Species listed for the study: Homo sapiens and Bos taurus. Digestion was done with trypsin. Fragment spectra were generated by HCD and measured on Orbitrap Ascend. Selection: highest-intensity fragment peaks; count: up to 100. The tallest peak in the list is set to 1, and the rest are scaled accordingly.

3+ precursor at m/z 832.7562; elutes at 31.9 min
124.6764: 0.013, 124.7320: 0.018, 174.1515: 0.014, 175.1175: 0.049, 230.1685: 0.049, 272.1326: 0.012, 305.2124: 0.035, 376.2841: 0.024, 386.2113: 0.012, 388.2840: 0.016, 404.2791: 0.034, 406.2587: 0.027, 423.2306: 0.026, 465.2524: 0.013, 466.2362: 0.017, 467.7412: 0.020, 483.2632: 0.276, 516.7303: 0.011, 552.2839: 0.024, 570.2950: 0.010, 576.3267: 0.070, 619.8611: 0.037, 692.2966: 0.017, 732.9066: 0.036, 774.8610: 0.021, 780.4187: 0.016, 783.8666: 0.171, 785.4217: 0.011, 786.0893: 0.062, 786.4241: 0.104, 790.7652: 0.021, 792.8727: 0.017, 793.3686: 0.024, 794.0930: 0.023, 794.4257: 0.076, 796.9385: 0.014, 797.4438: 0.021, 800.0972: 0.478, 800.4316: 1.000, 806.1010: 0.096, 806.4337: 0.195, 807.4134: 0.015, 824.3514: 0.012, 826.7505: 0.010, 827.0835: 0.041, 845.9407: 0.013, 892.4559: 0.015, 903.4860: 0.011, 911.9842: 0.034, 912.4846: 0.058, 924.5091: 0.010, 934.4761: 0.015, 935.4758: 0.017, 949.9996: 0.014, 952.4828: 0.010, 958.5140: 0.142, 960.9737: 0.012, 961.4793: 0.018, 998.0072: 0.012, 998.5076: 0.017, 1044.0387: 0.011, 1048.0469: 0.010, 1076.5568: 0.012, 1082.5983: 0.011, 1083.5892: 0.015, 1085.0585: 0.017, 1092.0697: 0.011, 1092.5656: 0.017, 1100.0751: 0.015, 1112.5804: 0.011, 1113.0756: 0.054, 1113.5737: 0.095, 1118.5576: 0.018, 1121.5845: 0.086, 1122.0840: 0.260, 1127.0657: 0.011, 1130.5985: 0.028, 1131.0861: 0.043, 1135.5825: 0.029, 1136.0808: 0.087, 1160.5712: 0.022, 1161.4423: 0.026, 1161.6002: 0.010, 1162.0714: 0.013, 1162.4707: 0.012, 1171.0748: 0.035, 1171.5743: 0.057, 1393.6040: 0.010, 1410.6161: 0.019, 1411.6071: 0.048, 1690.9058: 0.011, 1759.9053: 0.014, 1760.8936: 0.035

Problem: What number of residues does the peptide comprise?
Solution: Its length is 16 residues.

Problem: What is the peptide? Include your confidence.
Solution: [TMTpro]-VGDTEK[TMTpro]PEPERS[Phospho]PPNR
ID confidence: 99%
Also possible: n/a

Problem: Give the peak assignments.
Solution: y1 175.12, y2-NH3 272.13, whole tag 305.21, a1 376.28, y3 386.21, b1 404.28, y4-H2O 465.25, y4-NH3 466.24, y8-H3PO4^2+ 467.74, y4 483.26, y8^2+ 516.73, y5-H3PO4 552.28, b3 576.33, b6^2+ 619.86, b8^2+ 732.91, y11-H3PO4^2+ 796.94, y11-H3PO4^2+ 13C 797.44, precursor-H3PO4^3+ 800.10, precursor-H3PO4^3+ 13C 800.43, precursor-H2O^3+ 826.75, precursor-NH3^3+ 827.08, y13-H3PO4^2+ 911.98, y13-H3PO4^2+ 13C 912.48, y8-H3PO4 934.48, y8-H3PO4 13C 935.48, b12-H3PO4^2+ 958.51, y13^2+ 960.97, y13^2+ 13C 961.48, y15-H3PO4^2+ 998.01, y15-H3PO4^2+ 13C 998.51, b15-H3PO4^2+ 1112.58, y10-H3PO4 1160.57, b10 1690.91

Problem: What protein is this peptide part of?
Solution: Splicing factor C9orf78 (C9orf78, Q9NZ63, Homo sapiens), residues 250 to 265 (not unique: other genes encoding it, 1).

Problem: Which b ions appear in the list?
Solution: b1, b3, b6, b8 and b10.

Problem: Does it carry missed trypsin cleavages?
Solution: Yes; the enzyme missed 1, after R11.

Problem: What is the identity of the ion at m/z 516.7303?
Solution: m/z 516.7303 is due to y8^2+, that is, the last 8 residues (PERSPPNR), charge 2+.